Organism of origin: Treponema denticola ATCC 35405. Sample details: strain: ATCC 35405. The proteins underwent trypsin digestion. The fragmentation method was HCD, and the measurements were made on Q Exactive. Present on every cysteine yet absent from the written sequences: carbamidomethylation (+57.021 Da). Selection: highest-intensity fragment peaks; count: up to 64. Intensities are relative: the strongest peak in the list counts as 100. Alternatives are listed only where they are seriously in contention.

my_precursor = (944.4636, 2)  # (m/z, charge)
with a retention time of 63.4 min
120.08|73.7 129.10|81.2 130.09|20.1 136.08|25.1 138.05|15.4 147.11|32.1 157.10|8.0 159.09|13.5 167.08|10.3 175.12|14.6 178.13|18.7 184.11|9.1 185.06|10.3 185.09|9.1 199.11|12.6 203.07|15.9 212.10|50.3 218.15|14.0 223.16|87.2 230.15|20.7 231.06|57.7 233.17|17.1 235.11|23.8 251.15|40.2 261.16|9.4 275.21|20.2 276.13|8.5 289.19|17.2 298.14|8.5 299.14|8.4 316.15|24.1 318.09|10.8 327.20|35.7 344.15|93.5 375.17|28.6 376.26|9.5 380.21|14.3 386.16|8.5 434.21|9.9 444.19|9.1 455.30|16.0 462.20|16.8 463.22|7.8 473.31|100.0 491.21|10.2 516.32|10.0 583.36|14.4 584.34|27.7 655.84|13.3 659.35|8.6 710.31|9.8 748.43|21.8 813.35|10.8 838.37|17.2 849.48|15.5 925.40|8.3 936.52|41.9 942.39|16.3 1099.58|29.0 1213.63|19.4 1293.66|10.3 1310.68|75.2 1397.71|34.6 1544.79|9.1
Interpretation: DDLFSPNYSTFQPTKK
Confidence in the match: confident
Mods: none
Calculated monoisotopic mass: 1886.9050 Da
Mass error: +4.0 ppm
Explained intensity: 76%
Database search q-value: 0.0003
From protein: Peptidase, M20/M25/M40 family (TDE_0068, Q73RM0)
Location: 251-266
Protein's organism: Treponema denticola
Measured neutral mass: 1886.913 Da
Peak identities: y4 = 473.31, b3 = 344.15, y1-H2O = 129.10, y11 = 1310.68, imm(F) = 120.08, b2 = 231.06, internal PN = 212.10, y8 = 936.52, internal PTK = 327.20, y12 = 1397.71, y1 = 147.11, y9 = 1099.58, internal PNY = 375.17, y5-NH3 = 584.34, imm(Y) = 136.08, a3 = 316.15, internal FS = 235.11, y6 = 748.43, internal TK = 230.15, y2 = 275.21, y1-NH3 = 130.09, y10 = 1213.63, internal LF-CO = 233.17, internal SPNY = 462.20, y4-H2O = 455.30, a2 = 203.07, y7 = 849.48, y5-H2O = 583.36, y11²⁺ = 655.84, internal PT = 199.11, y11-NH3 = 1293.66, internal SP-H2O = 167.08, b4 = 491.21, internal PNYSTF = 710.31, y3 = 376.26, internal LF = 261.16, internal SP = 185.09, y13 = 1544.79, internal PN-CO = 184.11, internal FQ = 276.13, internal SPN = 299.14, internal SP-CO = 157.10, a4 = 463.22